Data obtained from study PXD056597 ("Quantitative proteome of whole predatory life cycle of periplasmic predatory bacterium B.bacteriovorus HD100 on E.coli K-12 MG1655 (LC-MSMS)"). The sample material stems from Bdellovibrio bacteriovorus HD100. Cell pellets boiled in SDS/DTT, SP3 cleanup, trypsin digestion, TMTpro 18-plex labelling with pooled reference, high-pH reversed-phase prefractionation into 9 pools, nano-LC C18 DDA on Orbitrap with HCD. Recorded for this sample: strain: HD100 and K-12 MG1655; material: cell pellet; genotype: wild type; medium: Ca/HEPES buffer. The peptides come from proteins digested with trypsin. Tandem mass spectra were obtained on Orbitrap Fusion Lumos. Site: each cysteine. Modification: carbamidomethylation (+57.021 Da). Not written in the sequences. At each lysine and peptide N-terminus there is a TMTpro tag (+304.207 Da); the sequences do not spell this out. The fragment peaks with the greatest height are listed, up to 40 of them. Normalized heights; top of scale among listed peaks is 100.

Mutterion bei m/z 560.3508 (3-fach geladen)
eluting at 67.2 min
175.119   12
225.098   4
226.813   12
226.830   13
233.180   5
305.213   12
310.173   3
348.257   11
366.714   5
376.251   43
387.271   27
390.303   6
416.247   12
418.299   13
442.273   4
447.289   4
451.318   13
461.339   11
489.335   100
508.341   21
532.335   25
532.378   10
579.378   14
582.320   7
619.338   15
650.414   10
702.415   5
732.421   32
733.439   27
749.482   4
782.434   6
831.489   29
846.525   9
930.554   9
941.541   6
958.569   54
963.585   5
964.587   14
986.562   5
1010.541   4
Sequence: QADLVVVAAGK
Reliability: almost certain
Molecular formula: C63[13C]14H133N15[15N]4O21
Mass error: +1.9 ppm
Backbone bonds with an ion: 8 of 10
From protein: Bifunctional protein FolD (folD, Q6MI74)
Order not shown by the fragments: Q1-D3
Marked peaks:
ion	m/z
tag ion	305.213
y1	451.318
y2	508.341
y3	579.378
b3	619.338
y4	650.414
b4	732.421
y5	749.482
b5	831.489
b6	930.554